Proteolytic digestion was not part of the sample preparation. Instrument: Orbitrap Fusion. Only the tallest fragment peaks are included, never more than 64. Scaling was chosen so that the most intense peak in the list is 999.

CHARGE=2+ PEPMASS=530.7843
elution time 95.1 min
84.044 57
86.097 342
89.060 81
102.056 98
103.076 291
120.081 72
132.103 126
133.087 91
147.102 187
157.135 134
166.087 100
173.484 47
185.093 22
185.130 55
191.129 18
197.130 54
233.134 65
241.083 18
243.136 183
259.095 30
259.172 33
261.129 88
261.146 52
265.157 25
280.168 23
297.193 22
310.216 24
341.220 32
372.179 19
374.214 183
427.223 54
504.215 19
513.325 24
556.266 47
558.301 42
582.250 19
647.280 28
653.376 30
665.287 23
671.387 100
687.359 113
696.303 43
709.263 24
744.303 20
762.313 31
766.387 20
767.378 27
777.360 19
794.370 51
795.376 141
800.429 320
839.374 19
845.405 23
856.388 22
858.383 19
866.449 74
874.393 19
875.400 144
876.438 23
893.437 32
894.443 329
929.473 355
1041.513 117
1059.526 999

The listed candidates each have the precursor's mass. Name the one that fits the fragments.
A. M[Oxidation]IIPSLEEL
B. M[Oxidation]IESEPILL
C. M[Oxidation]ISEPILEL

Candidate A: M[Oxidation]IIPSLEEL. Totals of matched b and y ions: 9 for A, 5 for B and 5 for C.

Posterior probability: 99%
Peak assignments: E-H2O immonium at 84.044 | L/I immonium at 86.097 | E immonium at 102.056 | y1 at 132.103 | b2-CH4SO at 197.130 | a2 at 233.134 | y2-H2O at 243.136 | b2 at 261.129 | y2 at 261.146 | b3-CH4SO at 310.216 | y3-H2O at 372.179 | b3 at 374.214 | internal PSLE at 427.223 | internal PSLEE at 556.266 | b5 at 558.301 | b6-H2O at 653.376 | b6 at 671.387 | y6 at 687.359 | b7 at 800.429 | b8 at 929.473